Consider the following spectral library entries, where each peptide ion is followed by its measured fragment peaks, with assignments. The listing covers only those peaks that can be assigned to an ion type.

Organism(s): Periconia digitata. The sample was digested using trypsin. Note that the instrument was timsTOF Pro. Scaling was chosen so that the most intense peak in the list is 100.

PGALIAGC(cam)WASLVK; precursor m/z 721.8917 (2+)
246.177|2.28 <y2>
311.203|1.18 <a4>
339.200|3.32 <b4>
452.281|7.03 <b5>
523.320|5.92 <b6>
703.414|1.46 <y6>
863.443|1.31 <y7>
920.457|16.33 <y8>
991.500|23.85 <y9>
1084.518|2.11 <b11>
1104.580|13.01 <y10>
1197.579|1.47 <b12>
1217.671|2.16 <y11>
1442.770|100.00 <precursor>
Confidence: 0.99

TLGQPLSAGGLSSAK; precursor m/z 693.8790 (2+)
392.214|1.25 <y4>
400.210|9.20 <b4>
479.263|1.25 <b5-H2O>
549.298|1.38 <y12-H2O++>
549.798|3.76 <y12-NH3++>
578.306|1.11 <y13-NH3++>
578.807|1.23 <y13-NH3++ M+1>
610.351|1.28 <b6>
619.338|6.87 <y7>
643.352|2.38 <y14++>
684.862|1.90 <precursor-H2O++>
690.374|5.40 <y8>
697.391|3.07 <b7>
777.401|11.78 <y9>
890.496|5.78 <y10>
987.542|100.00 <y11>
1172.605|13.15 <y13>
Confidence: 0.99

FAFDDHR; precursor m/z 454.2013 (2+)
312.175|11.83 <y2>
372.161|1.89 <y6-NH3++>
409.189|4.89 <y3-H2O>
427.205|14.32 <y3>
515.182|1.76 <int. FDDH>
524.226|4.46 <y4-H2O>
542.230|35.18 <y4>
671.273|8.14 <y5-H2O>
689.295|100.00 <y5>
743.299|2.84 <y6-NH3>
760.329|79.64 <y6>
907.394|18.01 <precursor>
Confidence: 0.99

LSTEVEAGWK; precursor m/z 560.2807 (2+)
390.213|10.17 <y3>
461.244|6.04 <y4>
502.281|2.00 <a5>
530.272|3.30 <b5>
659.317|1.84 <b6>
689.358|53.91 <y6>
800.385|1.69 <y7-H2O>
818.401|53.37 <y7>
919.447|100.00 <y8>
973.455|1.87 <b9>
1006.479|80.86 <y9>
1119.564|14.88 <precursor>
Confidence: 0.99